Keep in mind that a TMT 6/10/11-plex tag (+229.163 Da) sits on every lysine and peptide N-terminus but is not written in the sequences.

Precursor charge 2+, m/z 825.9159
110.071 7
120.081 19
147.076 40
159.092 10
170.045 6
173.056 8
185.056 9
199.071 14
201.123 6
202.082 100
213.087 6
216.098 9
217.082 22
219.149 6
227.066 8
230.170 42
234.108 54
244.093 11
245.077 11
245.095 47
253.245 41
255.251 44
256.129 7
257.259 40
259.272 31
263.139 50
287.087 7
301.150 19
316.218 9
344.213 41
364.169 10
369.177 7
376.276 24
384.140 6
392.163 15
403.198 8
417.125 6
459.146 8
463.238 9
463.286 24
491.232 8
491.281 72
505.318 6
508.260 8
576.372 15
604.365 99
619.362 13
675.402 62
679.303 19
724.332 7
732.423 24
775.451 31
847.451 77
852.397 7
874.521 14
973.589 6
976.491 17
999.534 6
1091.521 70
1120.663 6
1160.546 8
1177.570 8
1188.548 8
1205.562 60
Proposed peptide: NFLAGDEDNVISQ (99%)
Mods: only the fixed ones
Theoretical neutral mass: 1649.8100 Da
Error: +4.4 ppm
Share of listed intensity explained: 55%
Backbone bonds with an ion: 11 of 12
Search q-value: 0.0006
Observed mass: 1649.817 Da
Interpreted peaks:
147.076  y1
234.108  y2
1160.546  y11
344.213  b1
491.281  b2
604.365  b3
675.402  b4
732.423  b5
847.451  b6
976.491  b7
1091.521  b8
1205.562  b9
216.098  y2-H2O
217.082  y2-NH3
316.218  a1
463.286  a2
576.372  a3
1177.570  a9
173.056  internal GD
201.123  internal IS
227.066  internal DE-H2O
244.093  internal AGD
245.077  internal DE
417.125  internal GDED
120.081  Imm-F
230.170  whole tag

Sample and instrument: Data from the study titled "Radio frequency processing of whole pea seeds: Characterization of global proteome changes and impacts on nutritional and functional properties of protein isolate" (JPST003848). Sample from Lathyrus oleraceus subsp. oleraceus. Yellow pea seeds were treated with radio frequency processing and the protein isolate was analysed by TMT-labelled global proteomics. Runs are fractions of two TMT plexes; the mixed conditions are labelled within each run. Enzymatic digestion was performed using trypsin. Tandem mass spectra were obtained on Q Exactive.